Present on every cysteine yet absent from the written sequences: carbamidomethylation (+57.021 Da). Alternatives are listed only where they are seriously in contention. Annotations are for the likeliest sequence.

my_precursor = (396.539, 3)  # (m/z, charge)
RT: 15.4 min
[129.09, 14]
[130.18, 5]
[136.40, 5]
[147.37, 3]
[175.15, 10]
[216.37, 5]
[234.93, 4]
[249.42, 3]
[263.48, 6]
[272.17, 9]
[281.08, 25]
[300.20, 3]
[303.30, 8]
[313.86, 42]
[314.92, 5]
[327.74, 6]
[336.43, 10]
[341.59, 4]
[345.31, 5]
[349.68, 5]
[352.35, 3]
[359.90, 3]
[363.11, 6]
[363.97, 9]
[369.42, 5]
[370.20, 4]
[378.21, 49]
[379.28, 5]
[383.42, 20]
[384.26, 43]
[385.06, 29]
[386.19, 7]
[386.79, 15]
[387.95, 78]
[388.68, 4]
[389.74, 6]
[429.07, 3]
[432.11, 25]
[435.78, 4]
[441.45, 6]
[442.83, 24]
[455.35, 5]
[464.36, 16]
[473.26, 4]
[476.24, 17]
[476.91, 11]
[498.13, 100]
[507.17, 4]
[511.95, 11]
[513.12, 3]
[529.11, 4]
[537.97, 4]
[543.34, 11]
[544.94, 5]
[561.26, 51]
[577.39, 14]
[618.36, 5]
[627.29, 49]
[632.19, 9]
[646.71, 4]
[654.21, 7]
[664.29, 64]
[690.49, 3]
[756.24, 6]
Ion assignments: {"a1": 129.09, "y1": 175.15, "y4-H2O++": 272.17, "y4++": 281.08, "y2": 303.30, "b5++": 313.86, "y3": 432.11, "b4 or b8-H2O++": 498.13, "y4": 561.26, "b5": 627.29, "b6": 756.24}
Top hit: RIDIEEEQR
Estimated probability: 0.99
Share of listed intensity explained: 36%
Bonds covered: 4 of 8
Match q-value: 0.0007
Observed mass: 1186.595 Da

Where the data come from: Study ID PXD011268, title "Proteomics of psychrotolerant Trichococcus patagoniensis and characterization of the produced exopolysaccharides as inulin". Sample origin: Trichococcus patagoniensis. Sample details: strain: DSM 18806T; material: cells; treatment: growth at 30 °C; extract: French press lysate, in-gel tryptic digest; fraction: gel slice d. The proteins had been digested by trypsin. Recorded with CID fragmentation (instrument: LTQ Orbitrap). Expect fragment mass errors of up to 0.5 m/z.